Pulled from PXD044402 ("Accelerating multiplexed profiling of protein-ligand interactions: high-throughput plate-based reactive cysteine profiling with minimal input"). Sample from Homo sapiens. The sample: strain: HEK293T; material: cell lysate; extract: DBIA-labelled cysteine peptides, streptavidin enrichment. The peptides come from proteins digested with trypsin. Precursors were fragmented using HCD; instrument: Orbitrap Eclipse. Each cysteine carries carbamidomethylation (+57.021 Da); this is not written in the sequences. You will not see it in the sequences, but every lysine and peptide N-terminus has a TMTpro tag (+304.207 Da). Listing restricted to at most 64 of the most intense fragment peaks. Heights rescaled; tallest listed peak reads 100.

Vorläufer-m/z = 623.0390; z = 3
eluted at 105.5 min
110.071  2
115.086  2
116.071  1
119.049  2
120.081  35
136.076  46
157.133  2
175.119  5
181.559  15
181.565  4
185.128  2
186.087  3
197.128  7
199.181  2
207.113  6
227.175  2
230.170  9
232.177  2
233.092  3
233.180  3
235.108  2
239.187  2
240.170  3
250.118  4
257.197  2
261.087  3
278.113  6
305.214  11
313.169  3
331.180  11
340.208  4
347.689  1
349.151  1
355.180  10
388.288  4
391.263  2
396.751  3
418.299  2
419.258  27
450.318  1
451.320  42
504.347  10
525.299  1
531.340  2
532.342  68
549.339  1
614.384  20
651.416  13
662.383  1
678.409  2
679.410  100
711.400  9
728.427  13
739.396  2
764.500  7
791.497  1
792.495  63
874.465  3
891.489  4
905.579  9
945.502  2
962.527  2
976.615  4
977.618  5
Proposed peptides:
#1 NLFILAYNYK [high]
Mods: only the fixed ones
Formula: C78[13C]14H141N15[15N]4O21
Theoretical neutral mass: 1866.0901 Da
Precursor error: +2.7 ppm
Intensity explained: 82%
Backbone bonds with an ion: 9 of 9
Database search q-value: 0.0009
Order not shown by the fragments: none
Annotated peaks: 679.410 [b3+], 532.342 [b2+], 792.495 [b4+], 136.076 [Y immonium], 451.320 [y1+], 120.081 [F immonium], 419.258 [b1+], 614.384 [y2+], 651.416 [a3+], 728.427 [y3+], 305.214 [intact tag], 504.347 [a2+], 905.579 [b5+], 711.400 [y3-NH3+], 764.500 [a4+], 278.113 [YN internal], 207.113 [AY-CO internal], 977.618 [b6+ iso1], 891.489 [y4+], 976.615 [b6+], 250.118 [YN-CO internal], 874.465 [y4-NH3+], 227.175 [IL internal], 962.527 [y5+], 391.263 [a1+], 945.502 [y5-NH3+], 235.108 [AY internal], 185.128 [LA internal], 199.181 [IL-CO internal], 157.133 [LA-CO internal], 662.383 [b3-NH3+], 349.151 [AYN internal]